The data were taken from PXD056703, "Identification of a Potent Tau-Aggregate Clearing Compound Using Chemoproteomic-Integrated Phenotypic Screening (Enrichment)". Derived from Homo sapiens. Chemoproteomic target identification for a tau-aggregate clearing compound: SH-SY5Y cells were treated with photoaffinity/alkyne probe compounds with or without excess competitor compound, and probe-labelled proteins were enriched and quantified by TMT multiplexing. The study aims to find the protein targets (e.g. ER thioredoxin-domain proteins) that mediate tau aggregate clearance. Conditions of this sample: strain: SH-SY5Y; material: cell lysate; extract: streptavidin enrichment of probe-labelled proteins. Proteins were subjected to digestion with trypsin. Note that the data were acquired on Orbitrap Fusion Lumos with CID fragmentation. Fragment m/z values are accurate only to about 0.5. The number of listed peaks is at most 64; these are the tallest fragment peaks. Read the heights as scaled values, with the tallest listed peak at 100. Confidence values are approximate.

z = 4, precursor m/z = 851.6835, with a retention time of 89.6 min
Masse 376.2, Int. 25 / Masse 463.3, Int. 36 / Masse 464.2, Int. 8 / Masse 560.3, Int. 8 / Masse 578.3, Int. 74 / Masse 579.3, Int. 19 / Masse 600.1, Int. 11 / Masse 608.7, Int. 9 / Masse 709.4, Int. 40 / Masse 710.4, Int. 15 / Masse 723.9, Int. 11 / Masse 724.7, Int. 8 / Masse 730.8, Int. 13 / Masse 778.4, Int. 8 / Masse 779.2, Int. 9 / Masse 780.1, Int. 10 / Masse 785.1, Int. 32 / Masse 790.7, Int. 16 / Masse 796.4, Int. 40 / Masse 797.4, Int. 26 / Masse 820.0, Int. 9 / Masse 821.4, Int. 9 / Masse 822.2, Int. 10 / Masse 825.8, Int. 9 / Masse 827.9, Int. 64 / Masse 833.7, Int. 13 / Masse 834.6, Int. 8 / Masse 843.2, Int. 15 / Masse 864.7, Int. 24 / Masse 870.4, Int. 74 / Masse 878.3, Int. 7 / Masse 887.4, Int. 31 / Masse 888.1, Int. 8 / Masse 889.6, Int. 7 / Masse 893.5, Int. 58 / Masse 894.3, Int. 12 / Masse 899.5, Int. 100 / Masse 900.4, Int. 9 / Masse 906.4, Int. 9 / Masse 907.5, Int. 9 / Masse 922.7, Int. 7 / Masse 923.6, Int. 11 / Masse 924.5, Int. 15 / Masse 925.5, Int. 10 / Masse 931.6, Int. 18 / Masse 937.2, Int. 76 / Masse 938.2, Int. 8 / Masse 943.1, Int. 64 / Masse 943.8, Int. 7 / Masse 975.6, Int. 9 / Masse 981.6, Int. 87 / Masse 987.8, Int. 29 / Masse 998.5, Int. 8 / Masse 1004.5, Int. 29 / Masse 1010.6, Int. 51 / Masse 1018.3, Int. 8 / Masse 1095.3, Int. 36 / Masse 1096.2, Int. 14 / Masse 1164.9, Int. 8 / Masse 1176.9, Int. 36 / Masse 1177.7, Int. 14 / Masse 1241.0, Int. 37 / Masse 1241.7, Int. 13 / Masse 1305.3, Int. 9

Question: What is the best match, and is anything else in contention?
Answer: {"TGEEDK(tmt)K(tmt)INEELESQYQQSMDSK(tmt)": "confident"}

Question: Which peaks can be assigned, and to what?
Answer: 376.2 is y1; 463.3 is y2; 464.2 is y2 13C; 560.3 is y3-H2O; 578.3 is y3; 579.3 is y3 13C; 709.4 is y4; 710.4 is y4 13C; 785.1 is b16^3+; 796.4 is y5; 797.4 is y5 13C; 870.4 is b18^3+; 889.6 is b6; 899.5 is b19^3+; 906.4 is y6-H2O; 924.5 is y6; 925.5 is y6 13C; 943.1 is b20^3+; 987.8 is b13^2+; 1095.3 is b15^2+; 1176.9 is b16^2+; 1241.0 is b17^2+

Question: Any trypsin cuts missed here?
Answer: Yes, 2: after K6 and K7.